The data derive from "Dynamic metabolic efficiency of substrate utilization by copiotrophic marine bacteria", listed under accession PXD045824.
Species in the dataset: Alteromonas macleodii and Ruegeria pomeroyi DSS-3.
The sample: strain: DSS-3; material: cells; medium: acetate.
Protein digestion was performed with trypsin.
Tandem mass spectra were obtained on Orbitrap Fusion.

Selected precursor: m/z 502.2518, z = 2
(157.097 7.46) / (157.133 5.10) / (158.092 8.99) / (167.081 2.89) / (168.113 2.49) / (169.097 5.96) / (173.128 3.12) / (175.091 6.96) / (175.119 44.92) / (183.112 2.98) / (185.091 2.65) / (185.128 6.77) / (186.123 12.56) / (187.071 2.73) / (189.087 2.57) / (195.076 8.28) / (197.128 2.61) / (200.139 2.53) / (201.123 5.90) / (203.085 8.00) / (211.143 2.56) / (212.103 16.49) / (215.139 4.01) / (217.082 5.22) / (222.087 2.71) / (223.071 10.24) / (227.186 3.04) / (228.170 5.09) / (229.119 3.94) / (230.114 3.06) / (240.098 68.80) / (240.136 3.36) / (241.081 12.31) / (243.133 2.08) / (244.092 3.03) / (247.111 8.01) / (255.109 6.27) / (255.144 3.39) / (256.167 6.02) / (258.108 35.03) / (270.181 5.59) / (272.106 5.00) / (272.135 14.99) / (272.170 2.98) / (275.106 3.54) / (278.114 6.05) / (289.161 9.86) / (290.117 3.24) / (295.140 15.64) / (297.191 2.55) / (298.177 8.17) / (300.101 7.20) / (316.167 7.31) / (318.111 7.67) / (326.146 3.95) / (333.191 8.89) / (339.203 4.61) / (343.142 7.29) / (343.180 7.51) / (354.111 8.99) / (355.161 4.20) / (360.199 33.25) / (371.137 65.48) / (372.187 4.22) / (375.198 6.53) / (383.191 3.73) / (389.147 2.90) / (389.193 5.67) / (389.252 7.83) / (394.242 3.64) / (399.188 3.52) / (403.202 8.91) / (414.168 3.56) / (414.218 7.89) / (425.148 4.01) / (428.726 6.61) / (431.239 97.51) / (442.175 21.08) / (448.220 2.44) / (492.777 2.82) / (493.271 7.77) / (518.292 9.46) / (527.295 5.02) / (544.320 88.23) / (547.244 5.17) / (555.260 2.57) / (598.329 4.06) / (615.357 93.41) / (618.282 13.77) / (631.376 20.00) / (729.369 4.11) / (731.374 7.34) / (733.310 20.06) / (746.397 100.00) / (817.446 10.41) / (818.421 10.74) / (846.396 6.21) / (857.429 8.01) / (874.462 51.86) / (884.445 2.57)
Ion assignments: y7 = 746.397; y4 = 431.239; y6 = 615.357; y5 = 544.320; b2-H2O = 240.098; b3-H2O = 371.137; y8 = 874.462; y1 = 175.119; b2 = 258.108; y3 = 360.199; b4-H2O = 442.175; y2-NH3 = 272.135; b2-NH3 = 241.081; y2 = 289.161; y1-NH3 = 158.092; y8-NH3 = 857.429; int MA = 203.085; int MAL = 316.167; int MA-CO = 175.091; int AL = 185.128; int ALA = 256.167; int AL-CO = 157.133; y5-NH3 = 527.295; y7-NH3 = 729.369; y6-NH3 = 598.329; a2 = 230.114; b3 = 389.147; b5-H2O = 555.260
Best candidate: EQMALAANR
Match confidence: 99%
PTMs: none
Chemical formula: C40H70N14O14S
Calculated monoisotopic mass: 1002.4917 Da
Precursor error: -2.6 ppm
Matched intensity: 65%
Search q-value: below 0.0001
From protein: Adenine deaminase (ade, Q5LM18)
Stretches of unproven order: none
Looks chimeric with: KGADIETLR (2+, m/z 501.78): b2 = 186.123; b4 = 372.187; y3 = 389.252; y4 = 518.292; y5 = 631.376; y7 = 817.446